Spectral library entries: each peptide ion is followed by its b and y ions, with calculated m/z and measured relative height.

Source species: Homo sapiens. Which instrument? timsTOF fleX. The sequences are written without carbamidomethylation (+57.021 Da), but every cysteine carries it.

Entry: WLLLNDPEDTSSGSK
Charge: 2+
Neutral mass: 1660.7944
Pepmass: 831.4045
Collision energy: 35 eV
Product m/z  Height  Annotation
291.166  0.36  y3
413.255  1.00  b3
465.230  0.76  y5
526.339  0.70  b4
640.382  0.54  b5
681.305  0.43  y7
755.409  0.14  b6
907.400  0.83  y9
1022.427  0.30  y10
1136.470  0.78  y11
1249.554  0.54  y12
1284.611  0.37  b11
1362.638  0.25  y13

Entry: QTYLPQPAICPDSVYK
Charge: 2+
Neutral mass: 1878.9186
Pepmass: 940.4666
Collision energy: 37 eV
Product m/z  Height  Annotation
393.177  1.00  b3
496.277  0.77  y4
506.261  0.72  b4
603.314  0.60  b5
708.356  0.63  y6
731.372  0.63  b6
868.387  0.59  y7
899.462  0.58  b8
981.471  0.79  y8
1012.546  0.44  b9
1149.561  0.36  y10
1277.620  0.37  y11
1374.672  0.28  y12

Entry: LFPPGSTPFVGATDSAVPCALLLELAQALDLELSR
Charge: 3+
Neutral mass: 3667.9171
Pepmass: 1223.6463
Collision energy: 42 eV
Product m/z  Height  Annotation
375.235  0.47  y3
522.788  0.69  y9^2
617.362  0.32  y5
732.389  0.71  y6
797.419  0.83  b8
916.510  0.33  y8
944.488  0.74  b9
1013.056  1.00  y18^2
1115.605  0.78  y10
1313.691  0.39  y25^2
1436.760  0.93  y27^2
1644.827  0.12  b17

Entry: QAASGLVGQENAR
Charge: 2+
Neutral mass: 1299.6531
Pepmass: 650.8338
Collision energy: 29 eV
Product m/z  Height  Annotation
271.140  0.47  b3
489.242  0.17  y4
528.278  0.42  b6
617.300  0.53  y5
627.346  0.58  b7
674.322  1.00  y6
684.367  0.15  b8
773.390  0.66  y7
886.474  0.43  y8
943.496  0.57  y9
1030.528  0.60  y10
1101.565  0.37  y11

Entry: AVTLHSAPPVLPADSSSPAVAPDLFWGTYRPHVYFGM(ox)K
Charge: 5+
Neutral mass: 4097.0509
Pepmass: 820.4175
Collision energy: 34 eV
Product m/z  Height  Annotation
389.216  0.44  b8^2
437.743  0.19  b9^2
487.277  0.56  b10^2
543.819  0.45  b11^2
680.373  0.38  b7
728.893  0.41  b15^2
736.361  0.63  y12^2
772.409  0.36  b16^2
777.425  0.35  b8
815.925  1.00  b17^2
829.401  0.58  y13^2
874.478  0.19  b9
897.429  0.41  y7
959.477  0.55  y15^2
973.547  0.52  b10
985.023  0.42  b21^2
994.482  0.17  y8
1016.991  0.77  y16^2
1033.549  0.47  b22^2
1065.517  0.41  y17^2
1086.631  0.60  b11
1101.036  0.18  y18^2
1150.570  0.48  y19^2
1186.088  0.42  y20^2
1234.615  0.37  y21^2
1278.131  0.32  y22^2
1321.647  0.35  y23^2

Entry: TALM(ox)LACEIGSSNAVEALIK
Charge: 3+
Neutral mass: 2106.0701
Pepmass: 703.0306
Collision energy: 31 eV
Product m/z  Height  Annotation
433.212  1.00  b4
444.318  0.76  y4
573.361  0.62  y5
857.509  0.54  y8
906.406  0.35  b8
1088.595  0.35  y11